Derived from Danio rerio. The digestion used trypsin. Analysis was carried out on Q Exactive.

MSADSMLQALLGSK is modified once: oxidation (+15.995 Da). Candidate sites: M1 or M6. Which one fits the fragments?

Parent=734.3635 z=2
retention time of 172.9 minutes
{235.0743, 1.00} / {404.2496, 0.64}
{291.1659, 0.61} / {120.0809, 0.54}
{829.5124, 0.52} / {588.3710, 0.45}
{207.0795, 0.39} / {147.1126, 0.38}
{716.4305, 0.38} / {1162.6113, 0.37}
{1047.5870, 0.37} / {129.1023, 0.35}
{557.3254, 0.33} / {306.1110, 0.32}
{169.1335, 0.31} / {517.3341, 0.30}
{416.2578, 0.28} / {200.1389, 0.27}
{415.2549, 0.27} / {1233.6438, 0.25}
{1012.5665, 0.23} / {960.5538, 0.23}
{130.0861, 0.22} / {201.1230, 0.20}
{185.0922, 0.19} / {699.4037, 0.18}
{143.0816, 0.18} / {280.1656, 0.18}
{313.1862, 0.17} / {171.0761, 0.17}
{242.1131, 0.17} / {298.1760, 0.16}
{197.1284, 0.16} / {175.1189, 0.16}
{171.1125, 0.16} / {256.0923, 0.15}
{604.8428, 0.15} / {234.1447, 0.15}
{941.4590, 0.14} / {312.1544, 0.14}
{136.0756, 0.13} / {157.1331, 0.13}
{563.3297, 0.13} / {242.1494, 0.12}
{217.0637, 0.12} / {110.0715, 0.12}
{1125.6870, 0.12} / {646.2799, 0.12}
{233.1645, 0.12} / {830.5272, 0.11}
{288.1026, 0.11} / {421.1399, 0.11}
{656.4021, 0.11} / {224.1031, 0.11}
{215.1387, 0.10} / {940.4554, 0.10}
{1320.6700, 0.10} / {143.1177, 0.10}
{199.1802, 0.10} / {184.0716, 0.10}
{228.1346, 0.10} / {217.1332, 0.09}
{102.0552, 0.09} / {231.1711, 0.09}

The peptide is M[Oxidation]SADSMLQALLGSK; the site is M1. When tested against b2 at 235.0743, y10 at 1047.5870 and y11 at 1162.6113, the placement at M1 holds and the placement at M6 does not.

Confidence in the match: confident
Peak annotations:
mz,ion
129.1023,y1-H2O
130.0861,y1-NH3
143.1177,LG-CO internal
147.1126,y1
171.0761,b2-CH4SO
171.1125,LG internal
207.0795,a2
217.0637,b2-H2O
234.1447,y2
235.0743,b2
242.1131,b3-CH4SO
242.1494,LQ internal
288.1026,b3-H2O
291.1659,y3
306.1110,b3
313.1862,LQA internal
404.2496,y4
421.1399,b4
517.3341,y5
588.3710,y6
699.4037,y7-NH3
716.4305,y7
829.5124,y8
960.5538,y9
1047.5870,y10
1162.6113,y11
1233.6438,y12
1320.6700,y13